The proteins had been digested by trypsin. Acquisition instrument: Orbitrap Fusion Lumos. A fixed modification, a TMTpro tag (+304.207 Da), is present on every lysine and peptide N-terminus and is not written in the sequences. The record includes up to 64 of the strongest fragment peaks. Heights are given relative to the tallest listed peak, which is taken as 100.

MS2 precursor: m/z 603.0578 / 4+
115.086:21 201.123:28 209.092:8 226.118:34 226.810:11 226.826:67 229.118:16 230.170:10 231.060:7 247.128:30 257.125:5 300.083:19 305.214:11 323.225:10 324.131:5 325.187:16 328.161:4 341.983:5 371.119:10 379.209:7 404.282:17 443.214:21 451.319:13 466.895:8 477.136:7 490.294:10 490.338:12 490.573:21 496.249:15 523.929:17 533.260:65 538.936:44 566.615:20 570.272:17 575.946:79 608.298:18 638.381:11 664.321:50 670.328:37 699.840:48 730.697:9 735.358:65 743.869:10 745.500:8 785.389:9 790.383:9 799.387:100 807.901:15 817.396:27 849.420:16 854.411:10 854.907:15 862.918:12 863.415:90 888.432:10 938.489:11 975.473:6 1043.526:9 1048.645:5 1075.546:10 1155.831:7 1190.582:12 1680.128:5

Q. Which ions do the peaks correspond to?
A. [(226.118, "int. QP"), (229.118, "y(2)-H2O"), (247.128, "y(2)"), (257.125, "int. QQ"), (305.214, "tag ion"), (324.131, "int. N[+0.9840]HA"), (325.187, "int. PQV"), (328.161, "int. AQQ"), (404.282, "b(1)"), (443.214, "b(9)+++"), (466.895, "b(10)+++"), (490.573, "b(11)+++"), (533.260, "b(12)+++"), (575.946, "b(13)+++"), (608.298, "b(14)+++"), (638.381, "b(3)"), (664.321, "b(9)++"), (699.840, "b(10)++"), (735.358, "b(11)++"), (790.383, "b(12)-H2O++"), (799.387, "b(12)++"), (854.411, "b(13)-H2O++"), (854.907, "b(13)-NH3++"), (863.415, "b(13)++"), (938.489, "b(6)"), (1075.546, "b(7)"), (1190.582, "b(8)")]

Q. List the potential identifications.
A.
1) VYAGNEHN[+0.9840]HAAQQPQVLDI	probable, 95%

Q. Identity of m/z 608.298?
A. The peak at m/z 608.298 comes from b(14)+++, that is, the first 14 residues (VYAGNEHNHAAQQP), charge 3+.

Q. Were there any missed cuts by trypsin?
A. Zero.

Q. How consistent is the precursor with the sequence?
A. Calculation gives m/z 603.0584, hence an error of -1.0 ppm.